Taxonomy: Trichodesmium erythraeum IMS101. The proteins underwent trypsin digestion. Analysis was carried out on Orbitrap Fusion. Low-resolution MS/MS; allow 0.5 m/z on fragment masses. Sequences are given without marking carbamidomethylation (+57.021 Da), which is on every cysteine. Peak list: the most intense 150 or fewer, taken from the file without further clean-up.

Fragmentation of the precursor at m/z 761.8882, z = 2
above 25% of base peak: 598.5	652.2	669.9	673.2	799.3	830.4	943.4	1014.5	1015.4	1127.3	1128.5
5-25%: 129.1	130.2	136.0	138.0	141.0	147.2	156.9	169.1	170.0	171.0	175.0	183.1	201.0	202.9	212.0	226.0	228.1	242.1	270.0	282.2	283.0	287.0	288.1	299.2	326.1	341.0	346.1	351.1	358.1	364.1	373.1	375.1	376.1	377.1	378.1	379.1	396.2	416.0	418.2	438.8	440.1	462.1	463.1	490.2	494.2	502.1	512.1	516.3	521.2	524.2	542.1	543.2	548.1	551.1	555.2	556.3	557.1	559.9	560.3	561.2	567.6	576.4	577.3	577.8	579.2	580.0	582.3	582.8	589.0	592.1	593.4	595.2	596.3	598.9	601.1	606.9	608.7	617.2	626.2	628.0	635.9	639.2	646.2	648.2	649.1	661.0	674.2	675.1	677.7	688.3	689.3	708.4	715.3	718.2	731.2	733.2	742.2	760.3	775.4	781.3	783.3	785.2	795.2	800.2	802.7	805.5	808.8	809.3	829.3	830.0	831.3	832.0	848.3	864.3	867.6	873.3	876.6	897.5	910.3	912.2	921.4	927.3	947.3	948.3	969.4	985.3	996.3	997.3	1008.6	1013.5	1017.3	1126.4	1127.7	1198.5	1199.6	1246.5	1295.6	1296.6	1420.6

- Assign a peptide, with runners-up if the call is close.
  INPALSQFGTTMSR
Conf.: 99%
Alternatives: nothing close

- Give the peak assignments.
  1014.5	y9
799.3	y7
652.2	y6
1015.4	y9 M+1
1127.3	y10
175.0	y1
1198.5	y11
1295.6	y12
379.1	b4-NH3
800.2	y7 M+1
927.3	y8
910.3	y8-NH3 or b9-H2O
595.2	y5
396.2	b4
378.1	b4-H2O
997.3	y9-NH3
1199.6	y11 M+1
228.1	b2
376.1	y3-NH3
579.2	b6-NH3
375.1	y3-H2O
996.3	y9-H2O
494.2	y4
781.3	y7-H2O

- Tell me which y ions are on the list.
  y1, y4, y5, y6, y7, y8, y9, y10, y11 and y12.

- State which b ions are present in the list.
  b2 and b4.

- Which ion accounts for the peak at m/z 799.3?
  Assignment for m/z 799.3: y7, i.e. the last 7 residues (FGTTMSR), charge 1+.